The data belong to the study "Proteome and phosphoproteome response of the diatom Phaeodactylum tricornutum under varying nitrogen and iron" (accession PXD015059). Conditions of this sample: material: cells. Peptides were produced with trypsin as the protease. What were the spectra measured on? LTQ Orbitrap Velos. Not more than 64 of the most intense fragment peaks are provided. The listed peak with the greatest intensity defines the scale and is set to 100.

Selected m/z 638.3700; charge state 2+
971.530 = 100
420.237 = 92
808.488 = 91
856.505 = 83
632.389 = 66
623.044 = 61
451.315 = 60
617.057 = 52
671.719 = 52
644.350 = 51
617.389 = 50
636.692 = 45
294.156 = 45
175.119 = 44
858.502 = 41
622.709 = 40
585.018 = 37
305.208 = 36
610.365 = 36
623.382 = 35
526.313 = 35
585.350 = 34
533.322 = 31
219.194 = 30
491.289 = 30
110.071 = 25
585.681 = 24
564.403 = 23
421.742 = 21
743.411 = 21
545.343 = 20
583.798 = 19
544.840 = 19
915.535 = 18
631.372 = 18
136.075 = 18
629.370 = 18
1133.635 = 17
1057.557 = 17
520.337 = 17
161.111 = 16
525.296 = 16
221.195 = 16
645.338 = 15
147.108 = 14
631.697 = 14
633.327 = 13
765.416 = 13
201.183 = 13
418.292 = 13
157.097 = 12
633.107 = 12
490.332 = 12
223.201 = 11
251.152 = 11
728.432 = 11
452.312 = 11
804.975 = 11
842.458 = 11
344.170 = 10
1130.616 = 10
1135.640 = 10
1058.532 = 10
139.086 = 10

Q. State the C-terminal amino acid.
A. R (arginine).

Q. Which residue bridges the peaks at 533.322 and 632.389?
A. They sit 99.067 apart, and that matches valine (V) (residue mass 99.068).

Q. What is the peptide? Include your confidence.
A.
1) [iTRAQ8plex]-DLVPSVWR - 0.95

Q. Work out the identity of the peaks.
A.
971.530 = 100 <unknown>
420.237 = 92 <b1>
808.488 = 91 <unknown>
856.505 = 83 <y7>
632.389 = 66 <b3>
623.044 = 61 <unknown>
451.315 = 60 <unknown>
617.057 = 52 <unknown>
671.719 = 52 <unknown>
644.350 = 51 <y5>
617.389 = 50 <unknown>
636.692 = 45 <unknown>
294.156 = 45 <unknown>
175.119 = 44 <y1>
858.502 = 41 <unknown>
622.709 = 40 <unknown>
585.018 = 37 <unknown>
305.208 = 36 <unknown>
610.365 = 36 <unknown>
623.382 = 35 <unknown>
526.313 = 35 <unknown>
585.350 = 34 <unknown>
533.322 = 31 <b2>
219.194 = 30 <unknown>
491.289 = 30 <unknown>
110.071 = 25 <unknown>
585.681 = 24 <unknown>
564.403 = 23 <unknown>
421.742 = 21 <unknown>
743.411 = 21 <y6>
545.343 = 20 <unknown>
583.798 = 19 <unknown>
544.840 = 19 <unknown>
915.535 = 18 <b6>
631.372 = 18 <unknown>
136.075 = 18 <unknown>
629.370 = 18 <parent-H2O²⁺>
1133.635 = 17 <unknown>
1057.557 = 17 <unknown>
520.337 = 17 <unknown>
161.111 = 16 <unknown>
525.296 = 16 <unknown>
221.195 = 16 <unknown>
645.338 = 15 <unknown>
147.108 = 14 <unknown>
631.697 = 14 <unknown>
633.327 = 13 <unknown>
765.416 = 13 <unknown>
201.183 = 13 <unknown>
418.292 = 13 <unknown>
157.097 = 12 <unknown>
633.107 = 12 <unknown>
490.332 = 12 <unknown>
223.201 = 11 <unknown>
251.152 = 11 <unknown>
728.432 = 11 <unknown>
452.312 = 11 <unknown>
804.975 = 11 <unknown>
842.458 = 11 <unknown>
344.170 = 10 <y2-NH3>
1130.616 = 10 <unknown>
1135.640 = 10 <unknown>
1058.532 = 10 <unknown>
139.086 = 10 <unknown>

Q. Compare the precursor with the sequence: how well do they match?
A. The calculated m/z is 638.3718, so the error is -2.8 ppm.

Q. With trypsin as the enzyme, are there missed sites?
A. Zero.